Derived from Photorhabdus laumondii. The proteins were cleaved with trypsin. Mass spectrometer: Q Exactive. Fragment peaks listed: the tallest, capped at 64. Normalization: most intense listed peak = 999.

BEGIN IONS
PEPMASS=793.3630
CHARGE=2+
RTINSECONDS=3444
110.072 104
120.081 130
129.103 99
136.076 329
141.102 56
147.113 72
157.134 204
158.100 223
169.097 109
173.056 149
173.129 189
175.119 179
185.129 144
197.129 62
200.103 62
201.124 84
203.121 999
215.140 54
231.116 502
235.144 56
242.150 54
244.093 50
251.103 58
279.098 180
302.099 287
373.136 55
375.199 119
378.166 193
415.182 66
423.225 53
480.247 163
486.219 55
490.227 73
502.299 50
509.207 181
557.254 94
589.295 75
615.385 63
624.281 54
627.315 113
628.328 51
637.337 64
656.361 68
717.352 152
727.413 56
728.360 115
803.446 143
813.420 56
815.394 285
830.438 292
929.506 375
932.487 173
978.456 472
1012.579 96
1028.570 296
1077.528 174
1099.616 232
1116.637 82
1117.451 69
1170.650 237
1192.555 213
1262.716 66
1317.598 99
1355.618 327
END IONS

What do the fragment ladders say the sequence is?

In neutral form, the 2+ precursor at m/z 793.3630 has a mass of 1584.711 Da.

y ions in order from the C-terminus, measured from water plus a proton (19.018):
y1 147.113: +128.095 = K
y3 423.225: +276.112 = a gap, perhaps E + F
y4 480.247: +57.022 = G
y5 627.315: +147.068 = F
y6 728.360: +101.045 = T
y7 815.394: +87.034 = S
y8 978.456: +163.062 = Y
y9 1077.528: +99.072 = V
y10 1192.555: +115.027 = D
y11 1355.618: +163.063 = Y
Last y -> MH+ (whole peptide): 230.10 = a gap, perhaps E + T, or M + V

Series: b; read from: N-terminus; start: a proton (1.007):
b2 231.116: +230.109 = a gap, perhaps E + T, or M + V
b4 509.207: +278.091 = a gap, perhaps D + Y, or F + M, or M + M(+15.99)

Result: <gap 230.109>YDVYSTFG<gap 276.112>K, incomplete where a mass is shown.

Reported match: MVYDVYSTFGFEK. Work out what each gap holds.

230.109: MV, 230.109 by calculation
276.112: FE, 276.111 by calculation
Its calculated mass is 1584.717 Da, and the precursor gives 1584.711.

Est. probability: 0.99
Identified fragments:
ion	m/z
immonium F	120.081
y1-H2O+	129.103
immonium Y	136.076
y1+	147.113
a2+	203.121
b2+	231.116
int. YS	251.103
int. YD	279.098
int. VYD	378.166
y3+	423.225
y4+	480.247
b4+	509.207
y5+	627.315
y5+ isotope	628.328
y6+	728.360
y7+	815.394
y8+	978.456
y9+	1077.528
y10+	1192.555
y11+	1355.618
Likely co-fragmented peptide: GDEIAAVVLQVDAER (2+), giving b2+ 173.056, y1+ 175.119, b3+ 302.099, y3+ 375.199, b4+ 415.182, b5+ 486.219, y4+ 490.227, b6+ 557.254, y5+ 589.295, y6+ 717.352, y7+ 830.438, y8+ 929.506, y9+ 1028.570, y10+ 1099.616, y11+ 1170.650